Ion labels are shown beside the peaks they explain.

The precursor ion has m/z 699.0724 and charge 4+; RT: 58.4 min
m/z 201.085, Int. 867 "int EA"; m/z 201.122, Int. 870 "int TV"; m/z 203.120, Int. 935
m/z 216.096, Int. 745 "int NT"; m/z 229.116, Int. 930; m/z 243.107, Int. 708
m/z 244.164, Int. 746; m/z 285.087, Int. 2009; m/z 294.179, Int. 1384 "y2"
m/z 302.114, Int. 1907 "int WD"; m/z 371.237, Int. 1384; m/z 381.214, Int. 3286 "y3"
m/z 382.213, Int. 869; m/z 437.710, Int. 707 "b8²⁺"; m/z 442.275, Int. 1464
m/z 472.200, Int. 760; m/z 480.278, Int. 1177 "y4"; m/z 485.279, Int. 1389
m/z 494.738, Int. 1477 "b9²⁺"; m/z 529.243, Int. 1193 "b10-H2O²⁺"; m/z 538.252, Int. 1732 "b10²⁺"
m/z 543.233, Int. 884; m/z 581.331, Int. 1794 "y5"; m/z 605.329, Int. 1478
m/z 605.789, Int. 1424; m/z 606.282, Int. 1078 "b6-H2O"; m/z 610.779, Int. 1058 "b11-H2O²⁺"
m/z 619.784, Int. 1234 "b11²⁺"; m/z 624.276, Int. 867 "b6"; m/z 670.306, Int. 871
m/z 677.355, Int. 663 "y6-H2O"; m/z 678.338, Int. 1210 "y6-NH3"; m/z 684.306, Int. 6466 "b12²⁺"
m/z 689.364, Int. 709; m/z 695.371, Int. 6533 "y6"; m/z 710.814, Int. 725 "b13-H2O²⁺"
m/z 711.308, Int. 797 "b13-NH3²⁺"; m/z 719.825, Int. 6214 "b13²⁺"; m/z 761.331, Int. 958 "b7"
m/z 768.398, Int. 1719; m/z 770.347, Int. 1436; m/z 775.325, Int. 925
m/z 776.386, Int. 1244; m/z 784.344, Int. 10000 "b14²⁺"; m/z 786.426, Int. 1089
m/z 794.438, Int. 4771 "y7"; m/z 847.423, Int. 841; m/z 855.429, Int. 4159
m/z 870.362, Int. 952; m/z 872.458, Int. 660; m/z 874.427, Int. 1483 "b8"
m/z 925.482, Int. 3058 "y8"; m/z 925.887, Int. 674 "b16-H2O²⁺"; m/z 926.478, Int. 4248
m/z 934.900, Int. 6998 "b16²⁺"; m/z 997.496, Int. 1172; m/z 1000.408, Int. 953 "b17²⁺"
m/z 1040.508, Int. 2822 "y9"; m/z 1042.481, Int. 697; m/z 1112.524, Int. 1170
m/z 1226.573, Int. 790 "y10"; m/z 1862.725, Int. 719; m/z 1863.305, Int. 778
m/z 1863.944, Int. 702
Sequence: GHRGSEHLNSYEAEWDMVNTVSFK
How sure: high, 99%
Modifications: none | Precursor error: -0.3 ppm | Matched intensity: 66% | Bonds covered: 17 of 23 | Protein: TBC1 domain family member 15 (TBC1D15, Q8TC07)

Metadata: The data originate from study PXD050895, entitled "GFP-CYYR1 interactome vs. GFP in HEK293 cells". This sample is of Homo sapiens origin. Experimental condition: strain: HEK293; material: cell lysate; extract: GFP-Trap affinity pull-down. The sample was digested using trypsin. Instrument and fragmentation method: Q Exactive HF-X, HCD.